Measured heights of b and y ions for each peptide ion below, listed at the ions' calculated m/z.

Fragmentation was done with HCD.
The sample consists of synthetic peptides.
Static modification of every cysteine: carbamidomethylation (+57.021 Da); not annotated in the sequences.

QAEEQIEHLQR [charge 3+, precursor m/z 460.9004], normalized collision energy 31
175.119:94 [y1] / 200.103:11 [b2] / 277.164:59 [y4++] / 303.178:54 [y2] / 329.146:8 [b3] / 341.685:22 [y5++] / 398.227:47 [y6++] / 416.262:70 [y3]
458.188:3 [b4] / 483.220:2 [b8++] / 526.778:34 [y8++] / 553.320:100 [y4] / 586.247:2 [b5] / 591.299:33 [y9++] / 603.791:7 [b10++] / 626.818:27 [y10++]
682.363:88 [y5] / 795.447:18 [y6] / 923.506:7 [y7] / 1052.548:1 [y8]

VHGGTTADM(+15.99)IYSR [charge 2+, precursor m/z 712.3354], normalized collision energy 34
175.119:10 [y1] / 237.135:100 [b2] / 262.151:2 [y2] / 294.156:15 [b3] / 351.178:4 [b4] / 425.214:3 [y3] / 436.203:3 [y7++] / 452.225:2 [b5]
538.298:3 [y4] / 553.273:2 [b6] / 624.310:2 [b7] / 662.801:45 [y12++] / 685.334:12 [y5] / 800.361:3 [y6] / 871.398:7 [y7] / 972.445:8 [y8]
1073.493:4 [y9] / 1130.515:14 [y10] / 1187.536:73 [y11]

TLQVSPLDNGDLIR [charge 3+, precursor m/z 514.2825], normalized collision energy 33
175.119:100 [y1] / 215.139:37 [b2] / 288.203:51 [y2] / 343.198:29 [b3] / 344.193:12 [y6++] / 401.287:22 [y3] / 506.775:11 [y9++] / 529.298:13 [b5]
687.378:16 [y6] / 802.405:20 [y7]